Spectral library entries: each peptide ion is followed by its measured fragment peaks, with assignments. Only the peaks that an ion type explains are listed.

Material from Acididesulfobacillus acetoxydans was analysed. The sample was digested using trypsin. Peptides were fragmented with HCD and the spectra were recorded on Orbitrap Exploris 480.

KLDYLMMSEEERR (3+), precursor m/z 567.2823
101.108	0.05 a1
104.053	0.12 imm(M)
136.077	0.23 imm(Y)
166.113	0.11 y2^2
175.120	0.30 y1
357.216	0.06 b3
392.181	0.08 int. LDY
534.231	0.05 y8^2
561.605	0.32 prec-NH3^3
590.770	0.13 y9^2
672.313	0.56 y10^2
721.307	0.06 y11-NH3^2
729.825	0.90 y11^2
786.366	1.00 y12^2
919.394	0.06 y7-NH3
1050.421	0.08 y8-NH3
Certainty: confident, 99%

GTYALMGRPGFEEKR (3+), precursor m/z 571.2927
102.055	0.04 imm(E)
104.053	0.05 imm(M)
131.082	0.12 a2
136.076	0.87 imm(Y)
159.077	0.09 b2
175.120	0.27 y1
185.129	0.04 int. AL
207.114	0.15 int. YA-CO
235.109	0.17 int. YA
258.146	0.07 int. EK
303.215	0.19 y2
304.131	0.29 b3-H2O
322.142	0.10 b3
393.178	0.10 b4
488.253	0.04 b5-H2O
509.775	0.04 y8^2
538.288	0.43 y9^2
565.289	0.05 prec-H2O^3
565.620	0.07 prec-NH3^3
603.808	0.78 y10^2
651.834	0.05 y11-NH3^2
660.351	1.00 y11^2
695.870	0.83 y12^2
768.884	0.04 y13-NH3^2
769.388	0.11 b14^2
777.402	0.43 y13^2
862.442	0.15 y7
Certainty: confident, 99%

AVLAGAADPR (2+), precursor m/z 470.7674
143.119	0.28 a2
157.134	0.09 int. LA-CO
158.093	0.01 y1-NH3
171.114	0.29 b2
175.120	0.12 y1
185.129	0.06 int. LA
200.103	0.01 int. AGA
242.151	0.03 int. LAG
255.146	0.03 y2-NH3
272.173	1.00 y2
284.199	0.15 b3
313.189	0.02 int. LAGA
315.131	0.02 int. GAAD
355.237	0.02 b4
529.278	0.03 y5
586.291	0.31 y6
657.334	0.32 y7
770.419	0.18 y8
Certainty: confident, 99%

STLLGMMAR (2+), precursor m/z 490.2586
104.054	0.04 imm(M)
157.110	0.01 y1-H2O
158.094	0.02 y1-NH3
161.093	0.11 a2
171.077	0.08 b2-H2O
175.120	0.09 y1
187.145	0.02 int. TL-CO
189.088	0.16 b2
197.131	0.01 int. TL-H2O
199.182	0.11 int. LL-CO
215.141	0.02 int. TL
227.177	0.03 int. LL
229.131	0.02 y2-NH3
246.156	0.02 y2
284.162	0.34 b3-H2O
302.174	0.08 b3
320.113	0.02 int. GMM
360.173	0.02 y3-NH3
377.200	0.04 y3
481.255	0.01 prec-H2O^2
508.239	0.09 y4
548.231	0.01 y5-NH3
565.261	1.00 y5
678.345	0.62 y6
791.431	0.30 y7
Certainty: confident, 99%

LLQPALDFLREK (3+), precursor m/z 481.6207
101.072	0.37 imm(Q)
120.082	0.12 imm(F)
129.103	0.11 y1-H2O
141.103	0.19 int. PA-CO
147.113	0.10 y1
157.135	0.06 int. AL-CO
169.098	0.24 int. PA
185.130	0.05 int. AL
199.182	0.69 a2
227.177	0.21 b2
233.166	0.04 int. FL-CO
258.147	0.06 y2-H2O
261.162	0.04 int. FL
276.158	0.12 y2
282.182	0.06 int. PAL
346.709	0.08 y5^2
355.237	0.05 b3
397.211	0.10 int. PALD
404.230	0.07 y6^2
432.262	0.09 y3
460.767	0.09 y7^2
496.283	0.20 y8^2
544.811	0.92 y9^2
599.836	0.67 y10-H2O^2
600.332	1.00 y10-NH3^2
692.413	0.37 y5
790.421	0.04 y6-NH3
807.442	0.46 y6
920.525	0.32 y7
991.561	0.36 y8
1088.621	0.22 y9
Certainty: confident, 99%

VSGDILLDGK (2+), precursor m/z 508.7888
129.103	0.83 y1-H2O
130.087	0.16 y1-NH3
147.114	0.17 y1
159.114	0.45 a2
187.109	0.38 b2
204.135	0.15 y2
226.121	0.11 b3-H2O
260.089	0.10 int. SGD
319.164	0.26 y3
399.223	0.11 int. GDIL
432.246	0.25 y4
499.778	0.10 prec-H2O^2
545.331	0.20 y5
658.413	0.21 y6
830.466	0.62 y8
899.490	0.09 y9-H2O
917.497	1.00 y9
Certainty: confident, 99%